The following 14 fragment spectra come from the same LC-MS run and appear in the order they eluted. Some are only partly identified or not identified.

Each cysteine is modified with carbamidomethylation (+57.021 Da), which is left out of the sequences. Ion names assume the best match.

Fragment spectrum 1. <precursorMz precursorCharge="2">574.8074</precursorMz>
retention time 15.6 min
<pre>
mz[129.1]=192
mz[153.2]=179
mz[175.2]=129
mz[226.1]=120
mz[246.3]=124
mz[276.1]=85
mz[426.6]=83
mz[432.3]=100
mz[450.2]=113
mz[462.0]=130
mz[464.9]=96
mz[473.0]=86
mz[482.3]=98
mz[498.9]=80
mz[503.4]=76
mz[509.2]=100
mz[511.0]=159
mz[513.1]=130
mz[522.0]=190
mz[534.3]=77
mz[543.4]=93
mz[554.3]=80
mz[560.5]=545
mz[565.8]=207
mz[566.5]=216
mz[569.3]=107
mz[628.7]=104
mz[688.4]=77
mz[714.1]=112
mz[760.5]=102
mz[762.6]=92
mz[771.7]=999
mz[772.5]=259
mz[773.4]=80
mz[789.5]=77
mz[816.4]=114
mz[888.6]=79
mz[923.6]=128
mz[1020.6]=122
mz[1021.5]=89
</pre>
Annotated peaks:
- 175.2: y1 +R
- 760.5: y7
- 923.6: y8 +Y
- 1020.6: y9 +P
- 511.0: y9 2+
- 226.1: b2 +KP
- 565.8: p-H2O 2+
- 1021.5: y9 isotope
Sequence: KPYSAQELGR
Chance of being right: 75%
Competing matches: none close

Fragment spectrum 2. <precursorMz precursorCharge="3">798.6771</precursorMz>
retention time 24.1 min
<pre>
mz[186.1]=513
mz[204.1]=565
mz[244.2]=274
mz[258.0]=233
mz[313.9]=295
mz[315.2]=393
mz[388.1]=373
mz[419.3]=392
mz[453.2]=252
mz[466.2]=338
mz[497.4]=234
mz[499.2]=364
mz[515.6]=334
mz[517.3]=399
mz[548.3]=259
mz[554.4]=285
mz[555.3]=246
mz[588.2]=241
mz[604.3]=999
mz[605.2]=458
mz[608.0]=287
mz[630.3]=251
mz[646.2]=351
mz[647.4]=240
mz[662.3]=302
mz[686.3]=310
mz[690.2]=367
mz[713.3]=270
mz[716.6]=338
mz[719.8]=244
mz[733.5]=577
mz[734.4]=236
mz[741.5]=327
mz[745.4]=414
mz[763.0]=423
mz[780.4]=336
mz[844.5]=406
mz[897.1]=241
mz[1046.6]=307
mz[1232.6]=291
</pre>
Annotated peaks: no ion series assigned
Sequence: not identified

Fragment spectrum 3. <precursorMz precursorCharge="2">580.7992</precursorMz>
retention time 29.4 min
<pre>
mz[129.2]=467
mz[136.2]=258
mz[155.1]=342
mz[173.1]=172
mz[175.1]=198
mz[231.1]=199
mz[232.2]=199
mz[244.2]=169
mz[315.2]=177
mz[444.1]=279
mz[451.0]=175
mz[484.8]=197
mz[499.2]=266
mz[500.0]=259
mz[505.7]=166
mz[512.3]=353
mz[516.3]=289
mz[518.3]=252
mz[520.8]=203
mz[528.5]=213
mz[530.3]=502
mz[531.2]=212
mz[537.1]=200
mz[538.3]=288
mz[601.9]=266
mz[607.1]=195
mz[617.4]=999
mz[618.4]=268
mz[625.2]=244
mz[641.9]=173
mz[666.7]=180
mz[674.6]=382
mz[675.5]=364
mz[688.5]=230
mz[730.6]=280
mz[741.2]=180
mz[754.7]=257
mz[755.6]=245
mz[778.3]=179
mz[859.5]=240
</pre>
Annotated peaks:
- 175.1: y1 +R
- 232.2: y2 +G
- 530.3: y5 +GQI
- 617.4: y6 +S
- 730.6: y7 +I
- 859.5: y8 +E
- 173.1: b2 +AT
- 688.5: b7
- 155.1: b2-H2O
- 531.2: y5 isotope
- 618.4: y6 isotope
Sequence: ATEEISGQIGR
Chance of being right: 99%
Competing matches: none close

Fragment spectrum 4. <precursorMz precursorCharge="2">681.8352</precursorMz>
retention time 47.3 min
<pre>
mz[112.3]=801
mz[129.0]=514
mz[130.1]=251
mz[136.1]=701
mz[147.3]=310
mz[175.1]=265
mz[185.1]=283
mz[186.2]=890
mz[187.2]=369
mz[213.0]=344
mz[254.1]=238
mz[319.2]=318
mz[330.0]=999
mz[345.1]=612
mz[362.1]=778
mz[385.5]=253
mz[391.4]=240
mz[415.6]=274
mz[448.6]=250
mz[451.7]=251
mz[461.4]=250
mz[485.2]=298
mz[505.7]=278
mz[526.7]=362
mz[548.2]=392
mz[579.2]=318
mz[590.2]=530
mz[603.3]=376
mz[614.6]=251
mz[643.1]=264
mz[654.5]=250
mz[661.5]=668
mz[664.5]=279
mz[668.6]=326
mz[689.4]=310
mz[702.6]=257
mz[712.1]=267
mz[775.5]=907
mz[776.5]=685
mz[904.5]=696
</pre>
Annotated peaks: no ion series assigned
Sequence: no confident match

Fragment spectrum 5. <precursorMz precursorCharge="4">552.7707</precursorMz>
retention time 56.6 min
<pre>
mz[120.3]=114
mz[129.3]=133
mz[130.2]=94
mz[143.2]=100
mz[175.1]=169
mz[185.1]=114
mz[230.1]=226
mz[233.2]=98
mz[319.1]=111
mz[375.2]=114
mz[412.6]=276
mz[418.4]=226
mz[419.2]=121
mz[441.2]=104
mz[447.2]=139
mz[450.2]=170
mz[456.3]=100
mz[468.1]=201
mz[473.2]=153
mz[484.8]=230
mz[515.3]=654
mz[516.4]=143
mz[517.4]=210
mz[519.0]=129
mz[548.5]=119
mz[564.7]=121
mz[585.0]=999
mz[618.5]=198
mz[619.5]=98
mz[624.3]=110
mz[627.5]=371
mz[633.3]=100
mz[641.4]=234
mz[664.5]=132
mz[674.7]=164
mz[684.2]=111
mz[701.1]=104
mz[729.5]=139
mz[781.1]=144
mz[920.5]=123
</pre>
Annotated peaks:
- 175.1: y1 +R
- 418.4: y3 +WG
- 515.3: y4 +P
- 729.5: y6 +VD
- 627.5: b11 2+
- 585.0: y15-H2O 3+
- 781.1: b14-H2O 2+
- 684.2: b12 2+ or y12-NH3 2+
- 548.5: p-H2O 4+
- 120.3: Imm-F
- 516.4: y4 isotope
Sequence: HEDGRETFGHSLIVDPWGR
Chance of being right: 75%
Competing matches: none close

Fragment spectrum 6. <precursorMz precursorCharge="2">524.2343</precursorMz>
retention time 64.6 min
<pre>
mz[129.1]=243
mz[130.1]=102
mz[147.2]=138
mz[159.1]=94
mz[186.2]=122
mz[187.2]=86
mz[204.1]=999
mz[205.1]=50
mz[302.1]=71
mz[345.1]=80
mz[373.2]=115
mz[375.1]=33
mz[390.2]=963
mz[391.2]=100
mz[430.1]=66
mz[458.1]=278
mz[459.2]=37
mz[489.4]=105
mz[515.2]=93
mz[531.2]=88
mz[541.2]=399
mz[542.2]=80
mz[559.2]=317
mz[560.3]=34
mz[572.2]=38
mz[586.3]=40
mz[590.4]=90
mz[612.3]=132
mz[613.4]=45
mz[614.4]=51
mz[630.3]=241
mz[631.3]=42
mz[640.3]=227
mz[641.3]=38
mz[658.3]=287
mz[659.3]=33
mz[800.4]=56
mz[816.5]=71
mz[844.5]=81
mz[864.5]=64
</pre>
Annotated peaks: no ion series assigned
Sequence: not identified

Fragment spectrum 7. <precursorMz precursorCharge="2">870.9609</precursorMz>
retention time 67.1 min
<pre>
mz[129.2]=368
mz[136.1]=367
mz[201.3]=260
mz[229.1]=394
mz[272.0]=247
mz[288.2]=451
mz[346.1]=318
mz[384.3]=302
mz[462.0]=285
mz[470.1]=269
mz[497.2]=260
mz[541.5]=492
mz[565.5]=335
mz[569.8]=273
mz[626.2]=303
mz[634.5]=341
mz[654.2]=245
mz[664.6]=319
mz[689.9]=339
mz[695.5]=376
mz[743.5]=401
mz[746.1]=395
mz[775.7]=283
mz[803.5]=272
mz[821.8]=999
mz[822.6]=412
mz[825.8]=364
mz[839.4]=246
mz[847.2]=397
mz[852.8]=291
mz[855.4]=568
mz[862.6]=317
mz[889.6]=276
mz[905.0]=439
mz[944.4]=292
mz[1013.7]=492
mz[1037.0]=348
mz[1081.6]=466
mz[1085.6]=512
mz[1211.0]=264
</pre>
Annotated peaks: no ion series assigned
Sequence: unidentified

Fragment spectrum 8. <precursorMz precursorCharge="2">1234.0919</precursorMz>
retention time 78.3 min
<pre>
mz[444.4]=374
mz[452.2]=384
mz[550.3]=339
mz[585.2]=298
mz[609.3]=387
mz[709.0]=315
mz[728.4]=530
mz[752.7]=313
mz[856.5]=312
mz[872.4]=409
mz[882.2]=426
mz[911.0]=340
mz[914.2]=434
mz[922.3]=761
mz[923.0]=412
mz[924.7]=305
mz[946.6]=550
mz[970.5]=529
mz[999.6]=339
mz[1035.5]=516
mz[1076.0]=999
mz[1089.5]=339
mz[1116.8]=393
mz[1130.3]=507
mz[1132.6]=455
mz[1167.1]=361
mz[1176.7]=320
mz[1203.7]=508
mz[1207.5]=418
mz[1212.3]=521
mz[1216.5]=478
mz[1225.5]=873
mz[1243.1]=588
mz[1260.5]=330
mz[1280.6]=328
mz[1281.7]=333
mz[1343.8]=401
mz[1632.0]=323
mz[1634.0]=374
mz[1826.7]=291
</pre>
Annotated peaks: no ion series assigned
Sequence: unidentified

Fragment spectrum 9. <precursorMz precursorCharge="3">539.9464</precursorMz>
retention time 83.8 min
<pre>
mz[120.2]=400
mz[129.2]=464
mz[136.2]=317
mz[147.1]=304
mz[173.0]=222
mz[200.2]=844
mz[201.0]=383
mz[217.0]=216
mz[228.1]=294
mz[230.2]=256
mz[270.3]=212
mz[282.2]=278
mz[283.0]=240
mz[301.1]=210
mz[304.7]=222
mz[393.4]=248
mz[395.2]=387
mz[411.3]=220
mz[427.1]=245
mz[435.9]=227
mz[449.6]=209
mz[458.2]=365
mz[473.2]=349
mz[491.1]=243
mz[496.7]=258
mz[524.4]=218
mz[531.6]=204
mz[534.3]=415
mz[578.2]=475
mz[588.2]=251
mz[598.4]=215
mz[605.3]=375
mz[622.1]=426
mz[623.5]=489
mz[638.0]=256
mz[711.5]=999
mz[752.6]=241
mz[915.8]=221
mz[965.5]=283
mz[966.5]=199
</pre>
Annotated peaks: no ion series assigned
Sequence: no peptide assigned

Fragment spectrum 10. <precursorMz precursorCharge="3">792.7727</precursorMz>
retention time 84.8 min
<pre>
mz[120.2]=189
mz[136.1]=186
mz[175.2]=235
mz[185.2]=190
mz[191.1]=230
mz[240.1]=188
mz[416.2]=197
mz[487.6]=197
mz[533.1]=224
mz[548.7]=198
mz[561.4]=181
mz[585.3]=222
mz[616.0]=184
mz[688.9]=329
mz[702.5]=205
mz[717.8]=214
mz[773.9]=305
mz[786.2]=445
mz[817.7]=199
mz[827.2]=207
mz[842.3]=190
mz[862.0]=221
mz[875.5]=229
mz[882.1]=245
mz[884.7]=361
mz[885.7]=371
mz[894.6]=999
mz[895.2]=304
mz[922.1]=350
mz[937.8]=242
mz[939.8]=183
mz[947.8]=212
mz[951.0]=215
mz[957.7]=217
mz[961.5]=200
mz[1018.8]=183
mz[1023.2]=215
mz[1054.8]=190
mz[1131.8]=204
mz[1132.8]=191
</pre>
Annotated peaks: no ion series assigned
Sequence: no confident match

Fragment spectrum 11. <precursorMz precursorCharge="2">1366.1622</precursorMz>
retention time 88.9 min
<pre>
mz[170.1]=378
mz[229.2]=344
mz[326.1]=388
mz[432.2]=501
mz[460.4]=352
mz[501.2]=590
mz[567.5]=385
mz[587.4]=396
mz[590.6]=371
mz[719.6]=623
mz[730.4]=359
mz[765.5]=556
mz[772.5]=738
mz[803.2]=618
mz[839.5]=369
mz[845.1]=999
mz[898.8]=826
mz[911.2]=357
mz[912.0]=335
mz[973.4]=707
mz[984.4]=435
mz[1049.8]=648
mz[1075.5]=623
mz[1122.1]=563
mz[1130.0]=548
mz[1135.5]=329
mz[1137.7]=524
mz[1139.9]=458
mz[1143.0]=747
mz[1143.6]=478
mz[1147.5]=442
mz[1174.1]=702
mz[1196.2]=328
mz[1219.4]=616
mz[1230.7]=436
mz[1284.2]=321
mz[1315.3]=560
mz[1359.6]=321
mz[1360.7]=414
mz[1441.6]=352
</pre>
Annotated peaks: no ion series assigned
Sequence: not identified

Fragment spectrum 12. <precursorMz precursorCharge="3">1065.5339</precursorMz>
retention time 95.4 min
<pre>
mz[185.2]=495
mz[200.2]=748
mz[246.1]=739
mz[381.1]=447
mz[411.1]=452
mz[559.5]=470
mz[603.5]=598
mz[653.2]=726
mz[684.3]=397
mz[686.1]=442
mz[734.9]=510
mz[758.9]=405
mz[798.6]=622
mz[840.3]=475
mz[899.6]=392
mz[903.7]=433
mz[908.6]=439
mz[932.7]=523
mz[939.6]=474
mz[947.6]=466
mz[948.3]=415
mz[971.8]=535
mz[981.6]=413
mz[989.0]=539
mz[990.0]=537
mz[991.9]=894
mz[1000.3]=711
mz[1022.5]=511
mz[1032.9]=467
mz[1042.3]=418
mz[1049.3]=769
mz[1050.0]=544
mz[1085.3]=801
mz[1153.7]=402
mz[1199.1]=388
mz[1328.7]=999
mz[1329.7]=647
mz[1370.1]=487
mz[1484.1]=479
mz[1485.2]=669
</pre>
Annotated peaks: no ion series assigned
Sequence: no confident match

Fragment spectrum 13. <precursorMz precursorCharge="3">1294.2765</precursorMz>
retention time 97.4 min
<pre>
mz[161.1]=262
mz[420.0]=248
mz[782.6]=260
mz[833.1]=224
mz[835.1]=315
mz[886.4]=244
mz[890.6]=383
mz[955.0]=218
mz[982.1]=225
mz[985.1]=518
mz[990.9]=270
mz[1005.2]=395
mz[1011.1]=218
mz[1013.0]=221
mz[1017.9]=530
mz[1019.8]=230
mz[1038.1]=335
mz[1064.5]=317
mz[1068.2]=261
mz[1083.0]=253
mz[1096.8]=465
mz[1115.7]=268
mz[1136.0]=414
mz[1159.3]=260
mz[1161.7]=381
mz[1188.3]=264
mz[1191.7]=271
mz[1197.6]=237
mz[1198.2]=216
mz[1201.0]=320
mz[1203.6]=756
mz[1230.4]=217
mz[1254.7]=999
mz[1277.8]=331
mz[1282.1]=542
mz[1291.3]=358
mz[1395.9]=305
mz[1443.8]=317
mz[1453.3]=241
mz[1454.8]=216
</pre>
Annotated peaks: no ion series assigned
Sequence: not identified

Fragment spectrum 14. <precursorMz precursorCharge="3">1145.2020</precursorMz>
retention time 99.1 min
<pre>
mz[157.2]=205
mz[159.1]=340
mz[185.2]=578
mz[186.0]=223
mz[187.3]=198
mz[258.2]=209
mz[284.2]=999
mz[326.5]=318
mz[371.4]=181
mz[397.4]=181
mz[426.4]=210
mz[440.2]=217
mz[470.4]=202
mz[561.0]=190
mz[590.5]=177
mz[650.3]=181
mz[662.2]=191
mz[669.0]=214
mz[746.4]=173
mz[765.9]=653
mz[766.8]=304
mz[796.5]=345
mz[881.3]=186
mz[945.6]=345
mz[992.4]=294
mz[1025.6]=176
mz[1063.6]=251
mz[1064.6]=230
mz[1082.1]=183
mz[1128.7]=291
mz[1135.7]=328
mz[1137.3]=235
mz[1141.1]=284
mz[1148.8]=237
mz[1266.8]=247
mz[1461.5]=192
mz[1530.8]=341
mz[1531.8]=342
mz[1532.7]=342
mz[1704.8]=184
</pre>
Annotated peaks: no ion series assigned
Sequence: no confident match

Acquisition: The sample under study is from Methylorubrum extorquens PA1. Sample conditions: strain: PA1; material: bacterial cells. Proteins were proteolysed with trypsin. Tandem mass spectra were obtained on Orbitrap Fusion by means of HCD fragmentation. Low-resolution MS/MS; allow 0.5 m/z on fragment masses.